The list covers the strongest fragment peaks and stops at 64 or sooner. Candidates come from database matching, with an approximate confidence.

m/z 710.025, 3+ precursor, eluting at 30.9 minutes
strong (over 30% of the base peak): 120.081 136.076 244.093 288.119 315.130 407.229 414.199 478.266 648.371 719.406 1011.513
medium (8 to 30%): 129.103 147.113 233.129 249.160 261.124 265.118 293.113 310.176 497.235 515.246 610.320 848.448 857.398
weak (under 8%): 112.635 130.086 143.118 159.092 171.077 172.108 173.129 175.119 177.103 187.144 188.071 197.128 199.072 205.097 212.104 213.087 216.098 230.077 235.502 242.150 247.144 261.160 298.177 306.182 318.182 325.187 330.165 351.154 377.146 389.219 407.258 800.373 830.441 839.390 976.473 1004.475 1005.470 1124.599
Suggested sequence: (cam)-ADAVTLDGGFIYEAGLAPYK (0.75) or another sequence or form (0.25)
Precursor neutral mass: 2127.053 Da
What each peak is: imm F at 120.081 | y1-H2O at 129.103 | y1-NH3 at 130.086 | imm Y at 136.076 | y1 at 147.113 | GF-CO internal at 177.103 | GF internal at 205.097 | a2 at 216.098 | DGG internal at 230.077 | PY-CO internal at 233.129 | AGL internal at 242.150 | b2 at 244.093 | PY internal at 261.124 | FI internal at 261.160 | YE-CO internal at 265.118 | YE internal at 293.113 | y2 at 310.176 | b3 at 315.130 | GFI internal at 318.182 | TLD internal at 330.165 | DGGF internal at 377.146 | y3-H2O at 389.219 | y3 at 407.229 | b4 at 414.199 | y4 at 478.266 | b5-H2O at 497.235 | b5 at 515.246 | b6-H2O at 610.320 | y6 at 648.371 | y7 at 719.406 | b8 at 800.373 | y8-H2O at 830.441 | b9-H2O at 839.390 | y8 at 848.448 | b9 at 857.398 | a10 at 976.473 | b10 at 1004.475 | b10 iso1 at 1005.470 | y9 at 1011.513 | y10 at 1124.599

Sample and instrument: The sample is from Homo sapiens. Proteins were digested with trypsin. For these measurements the instrument was Q Exactive HF.